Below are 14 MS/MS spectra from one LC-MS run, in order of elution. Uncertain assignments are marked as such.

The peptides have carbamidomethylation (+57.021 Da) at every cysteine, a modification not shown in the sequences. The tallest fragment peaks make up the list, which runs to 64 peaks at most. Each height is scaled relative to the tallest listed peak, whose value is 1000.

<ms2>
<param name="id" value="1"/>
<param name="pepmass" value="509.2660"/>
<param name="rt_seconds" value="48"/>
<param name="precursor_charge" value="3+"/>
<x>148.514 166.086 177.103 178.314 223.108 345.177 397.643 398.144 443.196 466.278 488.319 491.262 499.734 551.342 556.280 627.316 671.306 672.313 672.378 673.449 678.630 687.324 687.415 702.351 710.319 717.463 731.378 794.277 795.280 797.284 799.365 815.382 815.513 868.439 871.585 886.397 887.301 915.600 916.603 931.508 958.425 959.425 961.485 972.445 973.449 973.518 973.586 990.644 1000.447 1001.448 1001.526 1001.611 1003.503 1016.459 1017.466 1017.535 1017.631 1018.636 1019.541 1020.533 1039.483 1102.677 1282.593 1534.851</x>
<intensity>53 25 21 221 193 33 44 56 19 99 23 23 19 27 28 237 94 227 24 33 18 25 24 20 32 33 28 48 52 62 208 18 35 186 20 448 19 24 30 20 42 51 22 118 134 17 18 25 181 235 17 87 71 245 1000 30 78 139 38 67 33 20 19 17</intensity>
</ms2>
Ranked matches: no confident match

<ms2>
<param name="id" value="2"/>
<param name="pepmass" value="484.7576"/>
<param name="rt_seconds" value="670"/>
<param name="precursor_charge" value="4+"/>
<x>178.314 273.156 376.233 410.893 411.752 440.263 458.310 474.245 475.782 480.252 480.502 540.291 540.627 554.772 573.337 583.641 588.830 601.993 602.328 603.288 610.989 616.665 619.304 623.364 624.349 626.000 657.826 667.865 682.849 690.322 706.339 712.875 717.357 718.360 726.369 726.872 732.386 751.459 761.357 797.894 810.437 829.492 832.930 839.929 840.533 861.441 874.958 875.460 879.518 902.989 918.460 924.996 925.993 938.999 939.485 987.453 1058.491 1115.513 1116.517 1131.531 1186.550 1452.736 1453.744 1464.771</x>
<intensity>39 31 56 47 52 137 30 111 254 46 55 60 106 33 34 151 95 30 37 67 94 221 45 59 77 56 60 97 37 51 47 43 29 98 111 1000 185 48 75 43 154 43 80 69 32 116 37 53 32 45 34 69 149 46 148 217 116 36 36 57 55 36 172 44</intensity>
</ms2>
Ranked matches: not identified

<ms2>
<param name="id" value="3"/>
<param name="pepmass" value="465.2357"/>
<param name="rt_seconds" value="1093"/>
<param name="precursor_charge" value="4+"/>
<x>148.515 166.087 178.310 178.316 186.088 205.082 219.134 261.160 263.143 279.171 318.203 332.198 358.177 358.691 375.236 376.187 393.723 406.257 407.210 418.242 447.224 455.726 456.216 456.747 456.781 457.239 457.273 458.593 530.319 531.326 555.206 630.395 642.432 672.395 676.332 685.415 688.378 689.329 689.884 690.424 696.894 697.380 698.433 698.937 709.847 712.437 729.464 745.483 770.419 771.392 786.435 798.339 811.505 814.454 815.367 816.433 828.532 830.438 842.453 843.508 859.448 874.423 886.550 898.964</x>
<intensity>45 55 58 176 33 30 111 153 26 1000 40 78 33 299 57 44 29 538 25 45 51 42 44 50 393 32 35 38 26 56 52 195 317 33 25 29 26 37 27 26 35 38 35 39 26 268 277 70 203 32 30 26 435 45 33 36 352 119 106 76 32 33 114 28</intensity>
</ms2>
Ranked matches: unassigned

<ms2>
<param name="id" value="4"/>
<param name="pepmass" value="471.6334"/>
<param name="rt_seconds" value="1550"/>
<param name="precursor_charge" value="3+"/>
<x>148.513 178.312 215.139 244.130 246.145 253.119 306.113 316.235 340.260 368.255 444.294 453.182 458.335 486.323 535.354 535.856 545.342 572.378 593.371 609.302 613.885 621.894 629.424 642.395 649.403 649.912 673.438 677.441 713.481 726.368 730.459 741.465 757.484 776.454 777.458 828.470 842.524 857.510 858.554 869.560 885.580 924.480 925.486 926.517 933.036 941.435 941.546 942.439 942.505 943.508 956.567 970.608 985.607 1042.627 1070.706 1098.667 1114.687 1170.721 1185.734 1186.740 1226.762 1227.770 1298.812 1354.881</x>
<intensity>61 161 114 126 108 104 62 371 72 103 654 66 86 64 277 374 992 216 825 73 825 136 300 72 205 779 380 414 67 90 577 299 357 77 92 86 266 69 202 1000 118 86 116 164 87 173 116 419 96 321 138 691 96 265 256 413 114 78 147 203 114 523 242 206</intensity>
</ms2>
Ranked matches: {"VAKQTKGKIVDLL": "99%"}
Formula: C64H117N17O18; Monoisotopic mass: 1411.8762 Da
What each peak is:
mz,ion
316.235,c3
444.294,c4
486.323,c9²⁺
535.856,c10²⁺
545.342,c5
593.371,c11²⁺
613.885,z11²⁺
621.894,y11²⁺
649.403,z12²⁺
649.912,c12²⁺
673.438,c6
730.459,c7
741.465,z7
757.484,y7
858.554,c8
869.560,z8
885.580,y8
970.608,z9
1070.706,c10
1098.667,z10
1114.687,y10
1185.734,c11
1186.740,c11 M+1
1226.762,z11
1227.770,z11+H
1298.812,c12

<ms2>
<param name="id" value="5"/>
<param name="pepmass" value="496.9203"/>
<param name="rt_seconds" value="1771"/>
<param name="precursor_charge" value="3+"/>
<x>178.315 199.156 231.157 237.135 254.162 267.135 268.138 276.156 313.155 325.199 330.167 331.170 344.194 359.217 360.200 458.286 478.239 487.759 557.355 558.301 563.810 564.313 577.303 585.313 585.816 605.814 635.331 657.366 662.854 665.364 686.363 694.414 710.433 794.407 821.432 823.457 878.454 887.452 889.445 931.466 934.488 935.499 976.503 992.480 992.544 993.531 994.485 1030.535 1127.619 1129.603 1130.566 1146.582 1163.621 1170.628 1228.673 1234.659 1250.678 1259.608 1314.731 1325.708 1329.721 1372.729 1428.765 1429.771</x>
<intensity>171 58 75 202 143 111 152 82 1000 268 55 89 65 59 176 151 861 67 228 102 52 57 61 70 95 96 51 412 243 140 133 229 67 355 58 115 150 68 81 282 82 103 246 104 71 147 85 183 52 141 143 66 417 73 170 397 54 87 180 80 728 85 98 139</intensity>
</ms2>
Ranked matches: {"RGETPRVEEVGPY": "90%"}
Formula: C64H101N19O22; Monoisotopic mass: 1487.7369 Da
What each peak is:
mz,ion
231.157,c2
360.200,c3
558.301,c5
577.303,b10²⁺
585.816,c10²⁺
605.814,b11²⁺
662.854,c12²⁺
1130.566,z10
1146.582,y10
1170.628,c10
1259.608,z11

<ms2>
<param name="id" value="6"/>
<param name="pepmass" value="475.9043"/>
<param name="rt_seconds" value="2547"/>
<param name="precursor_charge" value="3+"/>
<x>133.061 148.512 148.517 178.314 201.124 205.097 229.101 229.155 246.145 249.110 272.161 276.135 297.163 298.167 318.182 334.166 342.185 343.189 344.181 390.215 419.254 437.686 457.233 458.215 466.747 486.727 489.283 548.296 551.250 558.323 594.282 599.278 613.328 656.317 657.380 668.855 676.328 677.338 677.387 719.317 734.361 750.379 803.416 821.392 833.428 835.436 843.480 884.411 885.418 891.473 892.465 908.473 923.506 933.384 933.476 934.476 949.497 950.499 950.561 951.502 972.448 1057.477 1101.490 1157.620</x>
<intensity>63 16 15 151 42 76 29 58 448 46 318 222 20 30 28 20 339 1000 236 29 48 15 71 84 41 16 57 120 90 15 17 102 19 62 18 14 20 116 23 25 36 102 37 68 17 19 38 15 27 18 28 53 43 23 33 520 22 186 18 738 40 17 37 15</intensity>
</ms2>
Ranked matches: {"RCYPHPGSELPL": "90%"}
Formula: C63H96N18O18S; Monoisotopic mass: 1424.6871 Da
What each peak is:
mz,ion
229.155,y2
334.166,c2
486.727,c8²⁺
551.250,c9²⁺
594.282,c4
599.278,b10²⁺
656.317,c11²⁺
833.428,z8
884.411,c7-H
885.418,c7
972.448,c8
1101.490,c9

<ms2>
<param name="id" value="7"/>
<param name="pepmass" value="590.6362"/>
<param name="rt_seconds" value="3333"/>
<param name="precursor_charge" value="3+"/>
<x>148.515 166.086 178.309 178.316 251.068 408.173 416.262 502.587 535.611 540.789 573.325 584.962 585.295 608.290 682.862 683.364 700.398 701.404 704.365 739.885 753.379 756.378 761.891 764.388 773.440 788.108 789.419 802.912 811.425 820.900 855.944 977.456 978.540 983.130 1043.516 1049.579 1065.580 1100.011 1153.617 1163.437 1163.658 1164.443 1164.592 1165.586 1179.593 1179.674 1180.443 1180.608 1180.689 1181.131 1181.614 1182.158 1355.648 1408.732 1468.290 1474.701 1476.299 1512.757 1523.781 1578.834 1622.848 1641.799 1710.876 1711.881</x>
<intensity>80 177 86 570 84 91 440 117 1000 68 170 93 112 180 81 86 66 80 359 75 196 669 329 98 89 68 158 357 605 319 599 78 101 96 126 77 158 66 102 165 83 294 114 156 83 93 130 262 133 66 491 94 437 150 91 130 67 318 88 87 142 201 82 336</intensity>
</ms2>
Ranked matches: {"IERRDGGIPADPNNVF": "99%"}
Formula: C76H120N24O25; Monoisotopic mass: 1768.8856 Da
What each peak is:
mz,ion
166.086,y1
416.262,c3
584.962,precursor-NH3³⁺
585.295,precursor-NH3³⁺ M+1
753.379,b14²⁺
756.378,z14²⁺
761.891,c14²⁺
764.388,y14²⁺
802.912,b15²⁺
811.425,c15²⁺
820.900,z15²⁺
1043.516,y10
1065.580,b10
1180.608,b11
1355.648,z13
1408.732,c13
1512.757,z14+H
1641.799,z15+H

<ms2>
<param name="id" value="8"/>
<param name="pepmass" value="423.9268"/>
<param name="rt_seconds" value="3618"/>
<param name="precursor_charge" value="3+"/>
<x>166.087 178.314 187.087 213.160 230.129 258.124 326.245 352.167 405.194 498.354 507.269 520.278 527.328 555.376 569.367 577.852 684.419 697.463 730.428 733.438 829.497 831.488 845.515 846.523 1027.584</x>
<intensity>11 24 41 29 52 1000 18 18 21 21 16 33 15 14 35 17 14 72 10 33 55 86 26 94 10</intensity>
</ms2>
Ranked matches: {"LSERVNGRLLL": "35%"}
What each peak is:
mz,ion
498.354,z4
527.328,z9²⁺
555.376,z5

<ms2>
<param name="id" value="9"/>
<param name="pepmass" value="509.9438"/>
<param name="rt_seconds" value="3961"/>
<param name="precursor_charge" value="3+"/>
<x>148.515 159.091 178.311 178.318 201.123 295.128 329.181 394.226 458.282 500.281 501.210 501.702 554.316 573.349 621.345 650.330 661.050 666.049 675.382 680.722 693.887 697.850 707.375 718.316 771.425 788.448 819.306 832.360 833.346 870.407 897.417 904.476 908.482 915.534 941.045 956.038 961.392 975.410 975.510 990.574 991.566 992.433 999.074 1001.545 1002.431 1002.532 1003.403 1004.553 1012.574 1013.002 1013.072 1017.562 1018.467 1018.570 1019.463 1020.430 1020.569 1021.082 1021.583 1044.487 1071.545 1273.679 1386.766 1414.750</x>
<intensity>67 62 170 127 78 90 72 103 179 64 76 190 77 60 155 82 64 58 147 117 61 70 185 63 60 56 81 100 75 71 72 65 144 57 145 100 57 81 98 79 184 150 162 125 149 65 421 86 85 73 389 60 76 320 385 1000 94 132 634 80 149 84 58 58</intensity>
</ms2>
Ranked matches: {"NLGRYWPARGPQL": "55%"}
What each peak is:
mz,ion
159.091,W immonium
458.282,c4
554.316,z5
621.345,c5
707.375,c12²⁺
904.476,c7
908.482,z8
975.510,c8
1071.545,z9

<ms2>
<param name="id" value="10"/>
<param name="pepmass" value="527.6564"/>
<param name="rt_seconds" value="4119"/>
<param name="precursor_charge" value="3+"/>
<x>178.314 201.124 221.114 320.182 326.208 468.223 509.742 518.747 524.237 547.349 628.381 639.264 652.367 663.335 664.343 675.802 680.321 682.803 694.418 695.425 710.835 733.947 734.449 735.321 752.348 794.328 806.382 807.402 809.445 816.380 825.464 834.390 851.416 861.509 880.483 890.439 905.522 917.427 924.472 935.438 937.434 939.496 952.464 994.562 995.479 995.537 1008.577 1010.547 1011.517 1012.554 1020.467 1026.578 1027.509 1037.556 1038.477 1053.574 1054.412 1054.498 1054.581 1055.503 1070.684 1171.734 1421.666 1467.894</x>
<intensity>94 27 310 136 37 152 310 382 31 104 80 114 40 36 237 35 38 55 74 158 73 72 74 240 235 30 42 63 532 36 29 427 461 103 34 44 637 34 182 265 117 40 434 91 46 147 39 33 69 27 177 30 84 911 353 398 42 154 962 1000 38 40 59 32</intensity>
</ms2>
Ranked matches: unknown

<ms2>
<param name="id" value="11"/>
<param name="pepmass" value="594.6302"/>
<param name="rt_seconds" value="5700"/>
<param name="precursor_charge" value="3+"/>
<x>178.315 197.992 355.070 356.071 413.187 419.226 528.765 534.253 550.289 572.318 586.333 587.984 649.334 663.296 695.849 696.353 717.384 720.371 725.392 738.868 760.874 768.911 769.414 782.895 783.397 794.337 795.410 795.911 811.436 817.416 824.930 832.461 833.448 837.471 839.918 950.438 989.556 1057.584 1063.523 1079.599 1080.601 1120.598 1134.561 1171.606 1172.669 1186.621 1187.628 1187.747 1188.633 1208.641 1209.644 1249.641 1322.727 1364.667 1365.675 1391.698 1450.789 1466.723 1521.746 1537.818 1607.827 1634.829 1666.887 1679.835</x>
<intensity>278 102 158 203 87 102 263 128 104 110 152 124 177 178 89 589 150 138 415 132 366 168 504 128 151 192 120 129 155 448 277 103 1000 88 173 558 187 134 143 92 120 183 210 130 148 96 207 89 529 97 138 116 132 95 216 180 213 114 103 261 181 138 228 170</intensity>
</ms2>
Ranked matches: {"SNVTDEMRIAKEEIF": "99%"}
Formula: C76H124N20O27S; Monoisotopic mass: 1780.8665 Da
What each peak is:
mz,ion
419.226,c4
534.253,c5
649.334,z5
663.296,c6
696.353,c12²⁺
720.371,z6
760.874,c13²⁺
782.895,z13²⁺
783.397,z13²⁺ M+1
794.337,c7
817.416,c14²⁺
833.448,z7
839.918,z14²⁺
950.438,c8
989.556,z8
1063.523,c9
1120.598,z9
1134.561,c10
1249.641,z10
1364.667,z11
1365.675,z11+H
1391.698,c12
1466.723,z12+H
1679.835,z14+H

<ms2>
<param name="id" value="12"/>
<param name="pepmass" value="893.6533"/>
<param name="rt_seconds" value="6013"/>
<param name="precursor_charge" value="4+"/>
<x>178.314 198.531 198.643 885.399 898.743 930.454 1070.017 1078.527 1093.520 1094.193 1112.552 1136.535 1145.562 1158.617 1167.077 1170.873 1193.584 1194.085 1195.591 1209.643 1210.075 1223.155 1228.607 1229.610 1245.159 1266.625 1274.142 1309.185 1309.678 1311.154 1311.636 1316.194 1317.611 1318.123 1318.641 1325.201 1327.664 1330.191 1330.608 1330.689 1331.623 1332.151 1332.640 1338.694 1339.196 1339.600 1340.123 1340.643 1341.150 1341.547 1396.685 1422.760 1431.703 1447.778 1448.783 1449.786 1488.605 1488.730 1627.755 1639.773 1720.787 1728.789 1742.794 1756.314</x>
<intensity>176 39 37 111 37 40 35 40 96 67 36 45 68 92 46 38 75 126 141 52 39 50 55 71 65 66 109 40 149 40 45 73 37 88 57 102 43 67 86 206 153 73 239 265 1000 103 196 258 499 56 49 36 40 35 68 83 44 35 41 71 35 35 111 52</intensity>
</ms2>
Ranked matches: no peptide assigned

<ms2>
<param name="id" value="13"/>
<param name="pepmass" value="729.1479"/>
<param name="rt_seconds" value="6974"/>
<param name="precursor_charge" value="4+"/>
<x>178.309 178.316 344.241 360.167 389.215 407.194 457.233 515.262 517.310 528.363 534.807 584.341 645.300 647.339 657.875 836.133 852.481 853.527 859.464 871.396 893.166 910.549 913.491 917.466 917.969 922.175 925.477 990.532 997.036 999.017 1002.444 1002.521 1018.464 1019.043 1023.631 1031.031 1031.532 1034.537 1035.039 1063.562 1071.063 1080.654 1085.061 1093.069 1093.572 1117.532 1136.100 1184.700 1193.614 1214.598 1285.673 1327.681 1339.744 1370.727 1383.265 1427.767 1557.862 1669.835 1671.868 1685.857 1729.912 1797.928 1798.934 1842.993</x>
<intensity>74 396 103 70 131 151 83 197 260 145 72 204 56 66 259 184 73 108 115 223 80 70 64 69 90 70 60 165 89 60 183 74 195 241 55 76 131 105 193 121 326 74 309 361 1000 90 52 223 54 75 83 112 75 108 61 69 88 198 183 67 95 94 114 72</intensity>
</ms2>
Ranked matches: unknown

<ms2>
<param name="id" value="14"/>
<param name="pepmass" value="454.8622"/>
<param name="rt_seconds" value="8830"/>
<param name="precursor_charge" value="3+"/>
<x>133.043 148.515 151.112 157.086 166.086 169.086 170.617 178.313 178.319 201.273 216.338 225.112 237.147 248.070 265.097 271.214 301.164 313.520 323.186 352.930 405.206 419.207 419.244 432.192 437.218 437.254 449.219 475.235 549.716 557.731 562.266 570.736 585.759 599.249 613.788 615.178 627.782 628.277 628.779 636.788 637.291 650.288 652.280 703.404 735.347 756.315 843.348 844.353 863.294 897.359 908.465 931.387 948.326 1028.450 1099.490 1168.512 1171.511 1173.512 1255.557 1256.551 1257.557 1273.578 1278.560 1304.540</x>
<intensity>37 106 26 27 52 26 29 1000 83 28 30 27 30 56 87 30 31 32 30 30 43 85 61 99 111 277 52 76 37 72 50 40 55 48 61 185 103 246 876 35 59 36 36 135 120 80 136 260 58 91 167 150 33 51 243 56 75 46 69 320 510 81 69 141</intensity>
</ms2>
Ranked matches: unknown

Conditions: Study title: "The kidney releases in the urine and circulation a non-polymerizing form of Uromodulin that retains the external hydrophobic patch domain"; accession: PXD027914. Biological source: Homo sapiens. Immunoprecipitation with anti-THP+EHP antibody; urea denaturation, TCEP reduction, chloroacetamide alkylation, PNGase F deglycosylation, trypsin/LysC or chymotrypsin digestion, C18 cleanup; Orbitrap Fusion Lumos (CID or EThcD) or Exploris 480 with FAIMS. Recorded for this sample: method: Orbitrap Fusion Lumos, chymotrypsin digest, EThcD. The digestion used chymotrypsin. Fragmentation type: EThcD.